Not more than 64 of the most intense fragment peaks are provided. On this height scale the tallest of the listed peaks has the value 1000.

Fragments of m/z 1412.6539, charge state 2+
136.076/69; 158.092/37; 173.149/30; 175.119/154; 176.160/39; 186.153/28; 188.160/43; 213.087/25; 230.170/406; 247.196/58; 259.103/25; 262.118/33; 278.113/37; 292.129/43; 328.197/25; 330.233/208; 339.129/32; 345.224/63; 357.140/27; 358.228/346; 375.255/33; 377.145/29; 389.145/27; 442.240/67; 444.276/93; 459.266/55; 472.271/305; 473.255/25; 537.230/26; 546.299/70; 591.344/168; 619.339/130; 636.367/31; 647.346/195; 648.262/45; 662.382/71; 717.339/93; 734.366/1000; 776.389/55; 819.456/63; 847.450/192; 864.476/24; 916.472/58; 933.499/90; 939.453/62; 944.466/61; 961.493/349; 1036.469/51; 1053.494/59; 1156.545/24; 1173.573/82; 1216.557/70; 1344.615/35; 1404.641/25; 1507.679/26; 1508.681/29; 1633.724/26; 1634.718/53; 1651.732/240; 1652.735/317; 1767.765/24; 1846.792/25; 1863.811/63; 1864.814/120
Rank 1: [TMT6plex]-QNFDLNPDGSYQYNYETSNGIR (prob. 99%)
Modified residues: a TMT 6/10/11-plex tag on the N-terminus | Share of listed intensity explained: 91% | Cleavages seen: 18 of 21 | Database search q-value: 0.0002 | Observed mass: 2823.293 Da
Fragment assignments: 734.366: b4 | 230.170: intact tag | 961.493: b6 | 358.228: b1 | 1652.735: y14 13C | 472.271: b2 | 1651.732: y14 | 330.233: a1 | 647.346: y6 | 847.450: b5 | 591.344: a3 | 175.119: y1 | 619.339: b3 | 1864.814: y16 13C | 717.339: b4-NH3 | 444.276: a2 | 933.499: a6 | 1173.573: b8 | 546.299: y5 | 1216.557: y10 | 136.076: imm Y | 442.240: y4-NH3 | 345.224: y3 | 819.456: a5 | 1863.811: y16 | 939.453: y8 | 944.466: b6-NH3 | 1053.494: y9 | 459.266: y4 | 776.389: y7 | 1634.718: y14-NH3 | 1036.469: y9-NH3 | 648.262: PDGSYQ internal | 292.129: YQ internal | 278.113: YN internal | 158.092: y1-NH3 | 1344.615: y11 | 262.118: NF internal | 377.145: NFD internal | 1508.681: y12 13C | 357.140: PDGS internal | 1507.679: y12 | 1633.724: y14-H2O | 259.103: SNG internal | 328.197: y3-NH3 | 1846.792: y16-NH3 | 213.087: PD internal | 1156.545: b8-NH3

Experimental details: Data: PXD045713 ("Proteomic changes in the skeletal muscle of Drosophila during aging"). The biological material was derived from Drosophila melanogaster. The study asks how the skeletal muscle proteome of Drosophila changes with age, as part of work on the ubiquitin-conjugating enzyme UBE2D/eff in proteostasis. Thoraces from young (1-week) and old (8-week) male w1118 flies (5 biological replicates each) were TMT-labelled, pooled and fractionated, so every run holds all samples. Experimental condition: run type: fraction series; strain: w1118; material: thorax (skeletal muscle), male; mixed conditions: age 1 week and 8 weeks; fraction: 9. Digestion protease: trypsin. MS instrument: Orbitrap Fusion | fragmentation: HCD.